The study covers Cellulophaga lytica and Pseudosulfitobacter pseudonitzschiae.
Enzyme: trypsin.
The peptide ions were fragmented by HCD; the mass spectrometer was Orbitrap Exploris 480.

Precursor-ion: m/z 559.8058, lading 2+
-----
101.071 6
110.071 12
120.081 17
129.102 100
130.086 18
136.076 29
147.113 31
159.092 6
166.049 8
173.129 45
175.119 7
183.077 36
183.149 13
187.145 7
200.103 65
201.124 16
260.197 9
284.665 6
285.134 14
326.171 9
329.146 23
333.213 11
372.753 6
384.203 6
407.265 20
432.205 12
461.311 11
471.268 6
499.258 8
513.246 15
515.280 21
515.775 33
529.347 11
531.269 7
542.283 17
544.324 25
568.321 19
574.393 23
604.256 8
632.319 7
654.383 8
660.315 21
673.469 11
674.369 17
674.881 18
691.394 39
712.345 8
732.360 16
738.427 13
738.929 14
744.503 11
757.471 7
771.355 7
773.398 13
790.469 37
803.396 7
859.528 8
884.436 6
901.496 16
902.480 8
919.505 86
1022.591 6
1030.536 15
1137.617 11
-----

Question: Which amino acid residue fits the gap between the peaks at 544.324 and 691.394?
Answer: They sit 147.070 apart, and that matches phenylalanine (F) (residue mass 147.068).

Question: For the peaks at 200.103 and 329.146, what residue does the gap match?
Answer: Gap 129.043: glutamate (E), residue mass 129.043.

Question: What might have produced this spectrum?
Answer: AQEVFHFLK, 99%

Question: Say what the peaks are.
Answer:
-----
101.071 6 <imm Q>
110.071 12 <imm H>
120.081 17 <imm F>
129.102 100 <y1-H2O>
130.086 18 <y1-NH3>
136.076 29 <?>
147.113 31 <y1>
159.092 6 <?>
166.049 8 <?>
173.129 45 <?>
175.119 7 <?>
183.077 36 <b2-NH3>
183.149 13 <?>
187.145 7 <?>
200.103 65 <b2>
201.124 16 <?>
260.197 9 <y2>
284.665 6 <?>
285.134 14 <FH internal>
326.171 9 <?>
329.146 23 <b3>
333.213 11 <?>
372.753 6 <?>
384.203 6 <VFH internal>
407.265 20 <y3>
432.205 12 <FHF internal>
461.311 11 <?>
471.268 6 <?>
499.258 8 <?>
513.246 15 <EVFH internal>
515.280 21 <y8-H2O(2+)>
515.775 33 <y8-NH3(2+)>
529.347 11 <?>
531.269 7 <VFHF internal>
542.283 17 <?>
544.324 25 <y4>
568.321 19 <?>
574.393 23 <?>
604.256 8 <?>
632.319 7 <?>
654.383 8 <?>
660.315 21 <?>
673.469 11 <?>
674.369 17 <y5-NH3>
674.881 18 <?>
691.394 39 <y5>
712.345 8 <b6>
732.360 16 <?>
738.427 13 <?>
738.929 14 <?>
744.503 11 <?>
757.471 7 <?>
771.355 7 <?>
773.398 13 <?>
790.469 37 <y6>
803.396 7 <?>
859.528 8 <?>
884.436 6 <?>
901.496 16 <y7-H2O>
902.480 8 <y7-NH3>
919.505 86 <y7>
1022.591 6 <?>
1030.536 15 <y8-NH3>
1137.617 11 <?>
-----

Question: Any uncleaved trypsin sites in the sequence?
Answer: None.

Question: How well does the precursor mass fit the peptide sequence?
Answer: +4.5 ppm, based on a calculated m/z of 559.8033.

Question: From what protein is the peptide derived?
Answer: TPM domain-containing protein (Celly_0697, F0RBR5, Cellulophaga lytica), residues 47 to 55.